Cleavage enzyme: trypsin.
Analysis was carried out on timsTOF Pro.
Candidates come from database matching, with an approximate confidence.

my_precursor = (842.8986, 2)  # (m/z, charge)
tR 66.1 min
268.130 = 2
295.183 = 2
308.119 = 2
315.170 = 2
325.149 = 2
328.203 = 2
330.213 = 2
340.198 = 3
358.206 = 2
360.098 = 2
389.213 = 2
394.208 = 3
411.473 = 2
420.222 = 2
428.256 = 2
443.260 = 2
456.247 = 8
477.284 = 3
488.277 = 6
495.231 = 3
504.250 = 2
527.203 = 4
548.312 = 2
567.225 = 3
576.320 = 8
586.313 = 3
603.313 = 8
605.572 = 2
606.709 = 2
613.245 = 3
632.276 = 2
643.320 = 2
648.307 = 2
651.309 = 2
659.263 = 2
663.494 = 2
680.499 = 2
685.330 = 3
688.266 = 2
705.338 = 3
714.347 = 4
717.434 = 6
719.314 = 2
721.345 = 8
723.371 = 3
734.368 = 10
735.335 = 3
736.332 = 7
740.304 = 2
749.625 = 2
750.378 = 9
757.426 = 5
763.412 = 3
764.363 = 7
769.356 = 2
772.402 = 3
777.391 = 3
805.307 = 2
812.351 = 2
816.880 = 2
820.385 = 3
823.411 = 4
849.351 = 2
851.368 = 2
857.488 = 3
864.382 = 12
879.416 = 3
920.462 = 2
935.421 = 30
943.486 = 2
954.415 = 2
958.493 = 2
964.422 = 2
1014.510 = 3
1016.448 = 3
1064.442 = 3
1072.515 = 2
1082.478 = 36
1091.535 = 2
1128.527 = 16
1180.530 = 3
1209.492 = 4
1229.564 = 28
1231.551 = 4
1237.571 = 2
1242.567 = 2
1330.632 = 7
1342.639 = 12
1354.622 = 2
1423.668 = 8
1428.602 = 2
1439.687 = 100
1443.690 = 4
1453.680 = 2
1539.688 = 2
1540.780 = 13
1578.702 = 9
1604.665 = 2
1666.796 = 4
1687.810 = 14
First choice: [Carbamidomethyl]-TSPLFFAESC[Carbamidomethyl]VGQGK - 0.75; alternatively other - 0.25
Measured neutral mass: 1683.783 Da
Fragment assignments: 315.170 -> a3+, 325.149 -> b3-H2O+, 389.213 -> y4+, 456.247 -> b4+, 488.277 -> y5+, 603.313 -> b5+, 648.307 -> y6+, 735.335 -> y7+, 750.378 -> b6+, 864.382 -> y8+, 935.421 -> y9+, 1082.478 -> y10+, 1229.564 -> y11+, 1342.639 -> y12+, 1439.687 -> y13+